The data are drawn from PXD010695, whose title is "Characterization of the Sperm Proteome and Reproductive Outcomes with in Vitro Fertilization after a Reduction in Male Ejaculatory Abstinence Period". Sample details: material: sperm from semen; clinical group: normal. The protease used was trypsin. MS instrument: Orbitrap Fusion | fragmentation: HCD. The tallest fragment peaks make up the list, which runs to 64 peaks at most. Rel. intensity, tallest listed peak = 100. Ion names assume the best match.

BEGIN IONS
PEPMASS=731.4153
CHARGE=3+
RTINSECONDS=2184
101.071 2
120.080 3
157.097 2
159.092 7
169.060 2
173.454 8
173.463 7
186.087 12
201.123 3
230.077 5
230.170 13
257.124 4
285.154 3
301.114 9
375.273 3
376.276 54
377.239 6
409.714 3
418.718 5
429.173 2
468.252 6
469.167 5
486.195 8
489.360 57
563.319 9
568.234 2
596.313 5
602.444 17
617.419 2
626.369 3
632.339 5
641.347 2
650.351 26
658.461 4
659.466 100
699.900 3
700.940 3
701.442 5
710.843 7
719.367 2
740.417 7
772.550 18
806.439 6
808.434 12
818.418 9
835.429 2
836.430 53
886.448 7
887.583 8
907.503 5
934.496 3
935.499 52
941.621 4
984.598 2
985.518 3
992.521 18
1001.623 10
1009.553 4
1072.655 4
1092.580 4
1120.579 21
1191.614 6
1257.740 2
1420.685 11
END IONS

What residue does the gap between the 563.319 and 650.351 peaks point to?
The separation is 87.032, consistent with serine (S) at residue mass 87.032.

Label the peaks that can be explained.
mz,ion
376.276,y1+ +K(+229.16)
489.360,y2+ +L
602.444,y3+ +L
659.466,y4+ +G
772.550,y5+ +I
887.583,y6+ +D
1001.623,y7+ +N
1072.655,y8+ +A
1257.740,y10+ +GQ
377.239,b1+ +(+229.16)-F
563.319,b2+ +W
650.351,b3+ +S
836.430,b4+ +W
935.499,b5+ +V
992.521,b6+ +G
1120.579,b7+ +Q
1191.614,b8+ +A
1420.685,b10+ +ND
984.598,y7-NH3+
632.339,b3-H2O+
818.418,b4-H2O+
808.434,a4+
907.503,a5+
1092.580,a7+
157.097,int. VG
186.087,int. GQ
230.077,int. ND
257.124,int. GQA
285.154,int. VGQ
301.114,int. AND
429.173,int. QAND
101.071,Q immonium
120.080,F immonium
159.092,W immonium
230.170,cleaved tag

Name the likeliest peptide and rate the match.
(+229.16)-FWSWVGQANDIGLLK(+229.16)
ID confidence: 99%

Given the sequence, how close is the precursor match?
The mass error is +2.1 ppm, as the calculated m/z is 731.4138.

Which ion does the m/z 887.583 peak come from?
The peak at m/z 887.583 is assigned to y6+, which represents the last 6 residues (DIGLLK), charge 1+.

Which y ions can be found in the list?
y1, y2, y3, y4, y5, y6, y7, y8 and y10.

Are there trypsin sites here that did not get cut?
No missed cleavages.